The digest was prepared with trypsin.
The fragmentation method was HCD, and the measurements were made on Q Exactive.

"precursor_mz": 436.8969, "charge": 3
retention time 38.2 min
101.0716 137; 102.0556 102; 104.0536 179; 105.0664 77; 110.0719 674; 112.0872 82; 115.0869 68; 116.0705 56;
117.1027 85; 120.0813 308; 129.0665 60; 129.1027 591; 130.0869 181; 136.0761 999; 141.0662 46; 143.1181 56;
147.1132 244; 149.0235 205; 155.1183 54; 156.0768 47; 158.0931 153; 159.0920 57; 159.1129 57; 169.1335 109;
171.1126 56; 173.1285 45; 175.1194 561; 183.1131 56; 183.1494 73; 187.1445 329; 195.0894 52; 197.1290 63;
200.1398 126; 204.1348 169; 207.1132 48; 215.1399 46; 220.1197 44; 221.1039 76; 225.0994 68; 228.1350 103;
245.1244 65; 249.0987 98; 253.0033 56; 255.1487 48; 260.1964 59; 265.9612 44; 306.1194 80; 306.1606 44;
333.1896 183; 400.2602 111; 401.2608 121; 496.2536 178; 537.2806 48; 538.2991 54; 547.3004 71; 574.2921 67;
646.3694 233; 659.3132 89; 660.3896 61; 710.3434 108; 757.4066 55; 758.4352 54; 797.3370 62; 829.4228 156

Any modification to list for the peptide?
The answer is no.

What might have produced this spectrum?
TLQHGLYYASR
Match probability: 99%

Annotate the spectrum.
{"175.1194": "y1", "333.1896": "y3", "496.2536": "y4", "659.3132": "y5", "829.4228": "y7", "215.1399": "b2", "537.2806": "b5", "158.0931": "y1-NH3", "245.1244": "y2-NH3", "197.1290": "b2-H2O", "187.1445": "a2", "143.1181": "int(GL-CO)", "171.1126": "int(GL)", "195.0894": "int(HG)", "101.0716": "imm(Q)", "110.0719": "imm(H)", "112.0872": "imm(R-NH3)", "136.0761": "imm(Y)"}

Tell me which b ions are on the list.
b2 and b5.

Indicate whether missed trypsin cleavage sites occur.
The peptide contains none.

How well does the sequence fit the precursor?
By calculation the m/z is 436.8947, which means an error of +5.1 ppm.

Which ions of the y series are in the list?
y1, y3, y4, y5 and y7.